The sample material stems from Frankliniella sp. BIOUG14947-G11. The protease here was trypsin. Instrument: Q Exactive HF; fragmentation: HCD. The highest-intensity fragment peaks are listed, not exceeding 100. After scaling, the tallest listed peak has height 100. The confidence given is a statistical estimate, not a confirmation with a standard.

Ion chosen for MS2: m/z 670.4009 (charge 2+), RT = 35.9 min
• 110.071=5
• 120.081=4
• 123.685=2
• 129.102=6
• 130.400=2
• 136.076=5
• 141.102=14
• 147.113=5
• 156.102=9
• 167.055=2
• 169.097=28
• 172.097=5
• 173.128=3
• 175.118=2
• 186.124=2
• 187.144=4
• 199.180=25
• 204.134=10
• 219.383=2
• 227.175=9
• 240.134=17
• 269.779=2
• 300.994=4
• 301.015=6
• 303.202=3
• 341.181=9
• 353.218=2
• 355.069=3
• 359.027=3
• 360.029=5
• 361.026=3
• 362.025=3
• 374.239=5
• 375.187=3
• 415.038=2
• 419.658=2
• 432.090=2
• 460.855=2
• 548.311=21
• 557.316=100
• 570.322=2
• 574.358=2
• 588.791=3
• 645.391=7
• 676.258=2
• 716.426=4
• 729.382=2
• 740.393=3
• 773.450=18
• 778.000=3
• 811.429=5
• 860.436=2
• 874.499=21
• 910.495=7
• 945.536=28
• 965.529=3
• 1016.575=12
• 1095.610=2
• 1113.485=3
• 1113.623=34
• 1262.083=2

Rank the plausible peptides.
- IIPAATGAAK[Lactyl]AVGK (prob. 0.90)

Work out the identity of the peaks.
129.102 y1-H2O | 141.102 PA-CO internal | 147.113 y1 | 169.097 PA internal | 186.124 y2-H2O | 199.180 a2 | 204.134 y2 | 227.175 b2 | 240.134 PAA internal | 303.202 y3 | 341.181 PAAT internal | 353.218 IPAA internal | 374.239 y4 | 548.311 y12-H2O++ | 557.316 y12++ | 574.358 y5 | 645.391 y6 | 716.426 y7 | 773.450 y8 | 874.499 y9 | 945.536 y10 | 1016.575 y11 | 1095.610 y12-H2O | 1113.623 y12

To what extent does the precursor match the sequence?
The m/z should be 670.4008 in theory, so the error is +0.1 ppm.

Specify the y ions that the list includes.
y1, y2, y3, y4, y5, y6, y7, y8, y9, y10, y11 and y12.

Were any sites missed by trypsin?
Zero missed sites.

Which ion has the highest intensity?
m/z 557.316: y12++, the last 12 residues (PAATGAAKAVGK), charge 2+.